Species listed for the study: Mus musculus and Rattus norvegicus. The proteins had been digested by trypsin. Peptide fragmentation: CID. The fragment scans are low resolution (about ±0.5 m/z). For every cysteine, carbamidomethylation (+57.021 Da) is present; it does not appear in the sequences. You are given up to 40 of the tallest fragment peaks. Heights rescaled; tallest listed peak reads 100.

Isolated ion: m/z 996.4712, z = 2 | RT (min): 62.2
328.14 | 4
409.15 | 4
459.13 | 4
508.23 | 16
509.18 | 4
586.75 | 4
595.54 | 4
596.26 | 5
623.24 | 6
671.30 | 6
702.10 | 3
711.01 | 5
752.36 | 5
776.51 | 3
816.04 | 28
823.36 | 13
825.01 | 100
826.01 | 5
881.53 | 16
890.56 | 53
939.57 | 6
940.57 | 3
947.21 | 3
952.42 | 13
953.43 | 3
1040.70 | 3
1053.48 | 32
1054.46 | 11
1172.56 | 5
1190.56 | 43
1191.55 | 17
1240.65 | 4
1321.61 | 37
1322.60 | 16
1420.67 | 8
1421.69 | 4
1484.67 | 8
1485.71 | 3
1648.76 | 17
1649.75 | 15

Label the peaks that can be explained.
y14 2+	825.01
y15 2+	890.56
y10	1190.56
y11	1321.61
y9	1053.48
y14-H2O 2+	816.04
y10 13C	1191.55
y14	1648.76
y11 13C	1322.60
y15-H2O 2+	881.53
y4	508.23
y14 13C	1649.75
y8	952.42
y7	823.36
y9 13C	1054.46
y12	1420.67
b13	1484.67
y5	623.24
b8	939.57
b6	671.30
y12 2+	711.01
y10 2+	596.26
y10-H2O	1172.56
y6	752.36
y10-H2O 2+	586.75
b11	1240.65
y3	409.15
y4 13C	509.18
y12 13C	1421.69
y16 2+	947.21
y8 13C	953.43
b9	1040.70
b8 13C	940.57
b13 13C	1485.71
y13 2+	776.51

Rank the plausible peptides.
VIMPMVMHTEAEDVSFR (very high, 99%)